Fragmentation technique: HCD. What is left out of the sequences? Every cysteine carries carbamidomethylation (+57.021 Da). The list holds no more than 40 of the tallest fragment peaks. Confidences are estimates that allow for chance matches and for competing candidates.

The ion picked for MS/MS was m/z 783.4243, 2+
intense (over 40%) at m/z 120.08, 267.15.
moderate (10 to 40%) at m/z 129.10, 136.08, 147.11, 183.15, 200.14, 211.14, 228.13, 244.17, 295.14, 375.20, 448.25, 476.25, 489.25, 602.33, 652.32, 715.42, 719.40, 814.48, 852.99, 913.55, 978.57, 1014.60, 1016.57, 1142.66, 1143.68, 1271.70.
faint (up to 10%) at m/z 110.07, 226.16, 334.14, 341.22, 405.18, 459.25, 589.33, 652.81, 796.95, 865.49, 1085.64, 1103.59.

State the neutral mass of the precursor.
1564.834 Da, calculated as (m/z − 1.00728) × 2.

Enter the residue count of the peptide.
Residues: 14.

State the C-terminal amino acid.
K = lysine.

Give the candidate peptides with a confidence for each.
FFEGATVVILNMPK
Conf.: 99%
Other contenders: none close

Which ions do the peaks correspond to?
120.08 immonium F | 267.15 a_2 | 295.14 b_2 | 814.48 y_7 | 1014.60 y_9 | 200.14 LN-CO internal | 1142.66 y_11 | 244.17 y_2 | 1271.70 y_12 | 715.42 y_6 | 228.13 LN internal | 602.33 y_5 | 129.10 y_1-H2O | 489.25 y_4 | 913.55 y_8 | 147.11 y_1 | 375.20 y_3 | 341.22 ILN internal | 334.14 FEG internal | 1085.64 y_10 | 226.16 y_2-H2O | 405.18 FEGA internal

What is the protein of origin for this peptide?
Protein AAR2 homolog (AAR2, Q9Y312), residues 15 to 28.

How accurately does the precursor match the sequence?
Compared with the calculated m/z (783.4234), the error amounts to +1.1 ppm.